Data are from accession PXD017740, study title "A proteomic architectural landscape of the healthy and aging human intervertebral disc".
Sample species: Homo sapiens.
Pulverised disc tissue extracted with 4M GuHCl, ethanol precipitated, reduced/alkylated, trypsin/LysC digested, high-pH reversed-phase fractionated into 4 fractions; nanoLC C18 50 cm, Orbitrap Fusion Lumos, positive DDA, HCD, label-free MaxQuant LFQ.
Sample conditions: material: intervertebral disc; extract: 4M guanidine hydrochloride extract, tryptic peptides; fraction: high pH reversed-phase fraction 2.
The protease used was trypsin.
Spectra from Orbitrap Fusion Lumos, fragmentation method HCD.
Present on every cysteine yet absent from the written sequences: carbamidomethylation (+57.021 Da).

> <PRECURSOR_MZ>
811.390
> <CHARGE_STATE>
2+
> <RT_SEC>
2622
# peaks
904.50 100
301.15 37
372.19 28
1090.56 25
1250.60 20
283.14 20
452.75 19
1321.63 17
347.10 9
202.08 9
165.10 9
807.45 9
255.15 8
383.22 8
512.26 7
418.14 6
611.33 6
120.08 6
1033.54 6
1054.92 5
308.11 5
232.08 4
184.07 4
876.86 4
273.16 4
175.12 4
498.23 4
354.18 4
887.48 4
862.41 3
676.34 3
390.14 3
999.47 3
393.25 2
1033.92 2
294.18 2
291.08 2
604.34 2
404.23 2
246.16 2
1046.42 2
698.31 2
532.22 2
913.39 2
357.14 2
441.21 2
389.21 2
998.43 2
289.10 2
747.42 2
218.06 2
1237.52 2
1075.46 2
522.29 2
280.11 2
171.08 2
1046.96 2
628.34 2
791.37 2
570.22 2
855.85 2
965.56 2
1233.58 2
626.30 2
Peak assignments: 175.12 is y1; 246.16 is y2; 383.22 is y3; 512.26 is y4; 611.33 is y5; 807.45 is y7; 404.23 is y7²⁺; 904.50 is y8; 452.75 is y8²⁺; 1033.54 is y9; 1090.56 is y10; 1250.60 is y11; 1321.63 is y12; 202.08 is b2; 301.15 is b3; 372.19 is b4; 532.22 is b5; 887.48 is y8-NH3; 1233.58 is y11-NH3; 184.07 is b2-H2O; 283.14 is b3-H2O; 354.18 is b4-H2O; 273.16 is a3; 218.06 is int. CG; 232.08 is int. AC; 289.10 is int. ACG; 294.18 is int. PPV; 347.10 is int. CGE; 393.25 is int. PPVV; 418.14 is int. ACGE; 522.29 is int. PPVVE
Possible sequences: {"(carb)-GTVACGEPPVVEHAR": "90%"}
Elemental formula: C67H108N22O23S; Cleavages seen: 12 of 14; Source protein: Aggrecan core protein (ACAN, P16112); Location: 2443-2457; Species: Homo sapiens; Order taken from the database: G1-T2, P9-V10